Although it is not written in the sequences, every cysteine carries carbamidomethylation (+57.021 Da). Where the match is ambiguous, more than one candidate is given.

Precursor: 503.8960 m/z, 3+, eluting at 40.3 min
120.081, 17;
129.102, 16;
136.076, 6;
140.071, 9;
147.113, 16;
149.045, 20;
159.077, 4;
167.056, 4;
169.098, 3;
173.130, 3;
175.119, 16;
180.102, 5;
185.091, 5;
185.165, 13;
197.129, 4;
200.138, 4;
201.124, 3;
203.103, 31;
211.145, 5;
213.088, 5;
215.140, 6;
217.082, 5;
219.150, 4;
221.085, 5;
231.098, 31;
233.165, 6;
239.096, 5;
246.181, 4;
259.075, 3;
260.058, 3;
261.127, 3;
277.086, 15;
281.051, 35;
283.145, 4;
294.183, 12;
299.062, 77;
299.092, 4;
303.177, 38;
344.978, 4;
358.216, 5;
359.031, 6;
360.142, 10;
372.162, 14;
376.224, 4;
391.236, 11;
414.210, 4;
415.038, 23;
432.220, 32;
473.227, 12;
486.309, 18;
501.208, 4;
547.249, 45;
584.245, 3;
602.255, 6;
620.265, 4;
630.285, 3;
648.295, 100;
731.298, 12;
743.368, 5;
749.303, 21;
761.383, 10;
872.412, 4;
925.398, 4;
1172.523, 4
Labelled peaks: y1 = 175.12, int. LT-H2O = 197.13, a2 = 203.10, b2-H2O = 213.09, int. LT = 215.14, int. TD = 217.08, b2 = 231.10, int. M(+15.99)E-H2O = 259.08, int. LM(+15.99) = 261.13, int. M(+15.99)E = 277.09, y2 = 303.18, b3 = 360.14, y3-H2O = 414.21, y3 = 432.22, b4 = 473.23, y4 = 547.25, b5-H2O = 602.26, b5 = 620.27, y5-H2O = 630.29, y5 = 648.30, b6-H2O = 731.30, y6-H2O = 743.37, b6 = 749.30, y6 = 761.38, y7-H2O = 872.41
Peptide: TEELM(+15.99)ELTDEQR 0.99
Mods: oxidation on M5
Calculated monoisotopic mass: 1508.6665 Da
Intensity explained: 52%
From protein: Ubiquitin carboxyl-terminal hydrolase 47 (USP47, Q96K76)
Protein's organism: Homo sapiens
Precursor neutral mass: 1508.666 Da
Stretches of unproven order: T1-E2

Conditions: Origin (species): Homo sapiens. Digestion protease: trypsin. Ions fragmented via HCD.